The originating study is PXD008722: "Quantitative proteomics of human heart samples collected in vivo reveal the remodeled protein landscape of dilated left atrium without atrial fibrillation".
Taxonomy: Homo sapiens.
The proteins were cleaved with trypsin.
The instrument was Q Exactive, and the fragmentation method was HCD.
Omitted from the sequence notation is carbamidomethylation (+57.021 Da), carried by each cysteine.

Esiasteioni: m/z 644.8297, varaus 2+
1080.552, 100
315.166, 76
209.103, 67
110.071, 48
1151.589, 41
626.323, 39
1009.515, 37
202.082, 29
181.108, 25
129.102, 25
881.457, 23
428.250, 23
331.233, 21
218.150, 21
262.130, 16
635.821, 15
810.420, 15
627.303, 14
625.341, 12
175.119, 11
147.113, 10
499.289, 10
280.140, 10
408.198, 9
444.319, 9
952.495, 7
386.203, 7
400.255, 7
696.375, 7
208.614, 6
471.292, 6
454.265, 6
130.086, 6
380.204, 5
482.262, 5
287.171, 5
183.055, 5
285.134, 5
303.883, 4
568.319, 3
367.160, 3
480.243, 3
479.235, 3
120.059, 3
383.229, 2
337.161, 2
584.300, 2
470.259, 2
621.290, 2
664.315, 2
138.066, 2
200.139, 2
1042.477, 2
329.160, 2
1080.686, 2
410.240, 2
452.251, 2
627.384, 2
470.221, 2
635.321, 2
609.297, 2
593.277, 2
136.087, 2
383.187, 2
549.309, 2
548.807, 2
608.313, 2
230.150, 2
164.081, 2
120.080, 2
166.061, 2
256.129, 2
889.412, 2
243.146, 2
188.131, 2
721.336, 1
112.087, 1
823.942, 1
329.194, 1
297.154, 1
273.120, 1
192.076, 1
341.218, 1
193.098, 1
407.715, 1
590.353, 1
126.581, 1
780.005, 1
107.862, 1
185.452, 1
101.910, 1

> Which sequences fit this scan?
HAAGAANAGPAAGPR, probability 99%

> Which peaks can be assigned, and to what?
110.07: immonium H, 112.09: immonium R-17, 175.12: y1, 181.11: a2, 209.10: b2, 262.13: b3-18, 280.14: b3, 297.15: int. AGPA, 329.19: y3, 337.16: b4, 380.20: a5, 408.20: b5, 479.24: b6, 568.32: y6, 593.28: b7, 608.31: y7-17, 625.34: y7, 635.82: prec-18^2, 664.32: b8, 696.38: y8, 721.34: b9, 810.42: y9, 881.46: y10, 952.50: y11, 1009.52: y12, 1080.55: y13, 1151.59: y14

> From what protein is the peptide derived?
Leucine repeat adapter protein 25 (FAM89B, Q8N5H3), residues 67 to 81.

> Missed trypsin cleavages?
There are none.

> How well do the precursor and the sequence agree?
The error is +1.3 ppm relative to the theoretical m/z of 644.8289.